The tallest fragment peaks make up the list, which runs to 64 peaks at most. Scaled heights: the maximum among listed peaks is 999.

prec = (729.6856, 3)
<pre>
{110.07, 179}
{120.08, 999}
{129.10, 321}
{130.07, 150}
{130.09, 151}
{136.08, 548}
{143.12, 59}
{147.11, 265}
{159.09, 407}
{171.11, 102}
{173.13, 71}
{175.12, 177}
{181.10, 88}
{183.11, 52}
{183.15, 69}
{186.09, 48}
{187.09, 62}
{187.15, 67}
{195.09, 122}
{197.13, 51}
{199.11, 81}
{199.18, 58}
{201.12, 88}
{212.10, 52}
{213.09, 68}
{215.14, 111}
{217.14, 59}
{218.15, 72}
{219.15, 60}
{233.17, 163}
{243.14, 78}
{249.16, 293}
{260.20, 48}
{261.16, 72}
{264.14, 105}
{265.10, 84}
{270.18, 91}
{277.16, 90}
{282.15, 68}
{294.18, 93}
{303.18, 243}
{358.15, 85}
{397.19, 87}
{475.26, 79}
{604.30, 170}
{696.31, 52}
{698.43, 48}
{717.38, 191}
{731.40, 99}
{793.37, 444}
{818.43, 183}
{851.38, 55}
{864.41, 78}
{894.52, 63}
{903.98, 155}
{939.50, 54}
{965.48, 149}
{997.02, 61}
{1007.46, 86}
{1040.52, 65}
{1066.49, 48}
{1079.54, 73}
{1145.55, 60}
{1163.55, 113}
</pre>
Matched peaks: y1 147.11, y2 218.15, y4 475.26, y5 604.30, y6 717.38, y7 818.43, y9 1079.54, b2 277.16, y1-H2O 129.10, y1-NH3 130.09, y2-NH3 201.12, a2 249.16, int(AN) 186.09, int(TL-CO) 187.15, int(TL-H2O) 197.13, int(NP) 212.10, int(PD) 213.09, int(TL) 215.14, int(LE) 243.14, imm F 120.08, imm Y 136.08, imm W 159.09
Peptide candidates:
#1 YINPDFTWANFTLEEQAK (99%)
Modified residues: none; Matched intensity: 51%; Backbone bonds with an ion: 8 of 17; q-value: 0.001; Measured neutral mass: 2186.035 Da

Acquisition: Digestion of the proteins employed trypsin. For these spectra the fragmentation method was HCD.